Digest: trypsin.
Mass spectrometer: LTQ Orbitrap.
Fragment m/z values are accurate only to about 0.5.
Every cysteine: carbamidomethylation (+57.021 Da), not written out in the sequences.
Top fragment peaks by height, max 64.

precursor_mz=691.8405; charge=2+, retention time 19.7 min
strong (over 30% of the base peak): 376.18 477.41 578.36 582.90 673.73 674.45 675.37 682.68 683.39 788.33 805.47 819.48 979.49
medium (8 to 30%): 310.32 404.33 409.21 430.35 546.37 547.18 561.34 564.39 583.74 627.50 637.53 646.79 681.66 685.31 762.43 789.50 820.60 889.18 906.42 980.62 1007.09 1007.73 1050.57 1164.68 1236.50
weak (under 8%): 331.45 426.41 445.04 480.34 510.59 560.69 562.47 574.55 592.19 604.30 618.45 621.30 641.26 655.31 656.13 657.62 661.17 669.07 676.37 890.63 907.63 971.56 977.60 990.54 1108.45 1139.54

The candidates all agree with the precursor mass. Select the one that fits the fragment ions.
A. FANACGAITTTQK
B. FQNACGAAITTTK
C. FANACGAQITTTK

A, that is, FANACGAITTTQK.

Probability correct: 99%
Ions assigned: 376.18 y3, 477.41 y4, 578.36 y5, 762.43 y7, 819.48 y8, 979.49 y9, 1050.57 y10, 1164.68 y11, 582.90 y11++, 618.45 y12++, 404.33 b4, 564.39 b5, 621.30 b6, 805.47 b8, 906.42 b9, 1007.73 b10, 1108.45 b11, 1236.50 b12, 561.34 y5-NH3, 546.37 b5-H2O, 604.30 b6-NH3, 990.54 b10-NH3, 674.45 b7-H2O or y6-NH3, 682.68 prec-H2O++, 820.60 y8 iso1, 980.62 y9 iso1